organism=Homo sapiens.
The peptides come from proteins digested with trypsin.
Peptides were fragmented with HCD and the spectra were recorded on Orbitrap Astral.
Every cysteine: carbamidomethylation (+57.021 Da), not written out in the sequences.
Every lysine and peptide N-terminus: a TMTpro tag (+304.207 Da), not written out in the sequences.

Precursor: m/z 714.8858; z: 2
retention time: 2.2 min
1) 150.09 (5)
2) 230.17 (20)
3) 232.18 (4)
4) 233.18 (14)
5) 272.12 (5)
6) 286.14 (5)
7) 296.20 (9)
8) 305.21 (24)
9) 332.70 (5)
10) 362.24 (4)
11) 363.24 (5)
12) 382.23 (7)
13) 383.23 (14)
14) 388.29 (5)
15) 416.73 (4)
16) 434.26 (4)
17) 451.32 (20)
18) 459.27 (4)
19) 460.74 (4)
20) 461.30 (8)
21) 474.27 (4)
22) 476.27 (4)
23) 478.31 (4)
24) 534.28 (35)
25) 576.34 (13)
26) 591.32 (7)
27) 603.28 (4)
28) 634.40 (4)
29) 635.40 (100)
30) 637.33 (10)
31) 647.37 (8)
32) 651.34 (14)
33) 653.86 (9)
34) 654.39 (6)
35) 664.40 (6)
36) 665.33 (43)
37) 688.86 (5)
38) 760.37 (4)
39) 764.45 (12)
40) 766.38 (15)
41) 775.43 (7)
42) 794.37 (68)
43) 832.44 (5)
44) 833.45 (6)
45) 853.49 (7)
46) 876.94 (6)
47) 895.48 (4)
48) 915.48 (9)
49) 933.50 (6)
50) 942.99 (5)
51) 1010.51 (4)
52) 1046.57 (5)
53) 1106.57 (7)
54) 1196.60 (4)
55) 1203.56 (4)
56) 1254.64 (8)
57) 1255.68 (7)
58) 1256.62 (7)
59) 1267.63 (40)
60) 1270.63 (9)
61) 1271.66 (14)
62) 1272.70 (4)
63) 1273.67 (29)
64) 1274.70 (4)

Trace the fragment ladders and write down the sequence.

Taking the precursor at m/z 714.8858 with its charge of 2+, we get a neutral mass of 1427.757 Da.

y fragments, read from the C-terminus, starting with one water and one proton (19.018):
y1 451.32: +432.30 = K(+304.21)
y3 635.40: +184.08 = a gap that may be P + S (this step gives no order)
y4 764.45: +129.05 = E
y5 895.48: +131.03 = M
y6 1010.51: +115.03 = D
From: last y ion; to: whole peptide (MH+); difference: 418.25 = N with the terminal +304.21

b ions read from the N-terminal end; the starting point is a proton (1.007):
b2 534.28: +533.27 = a gap that may be D + N, after taking off the terminal +304.21 (this step gives no order)
b3 665.33: +131.05 = M
b4 794.37: +129.04 = E
Last b -> MH+ - H2O (whole peptide): 616.38 = residues not identified by this step

These steps get as far as NDME{184.08}K, leaving the gaps open.

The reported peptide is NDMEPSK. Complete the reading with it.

184.08: PS, 184.085 by calculation
The peptide's calculated mass is 1427.758 Da.

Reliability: strong
Assigned peaks:
| m/z | ion |
|---|---|
| 635.40 | y3 |
| 794.37 | b4 |
| 665.33 | b3 |
| 534.28 | b2 |
| 305.21 | intact tag |
| 451.32 | y1 |
| 766.38 | a4 |
| 764.45 | y4 |
| 637.33 | a3 |
| 895.48 | y5 |
| 1010.51 | y6 |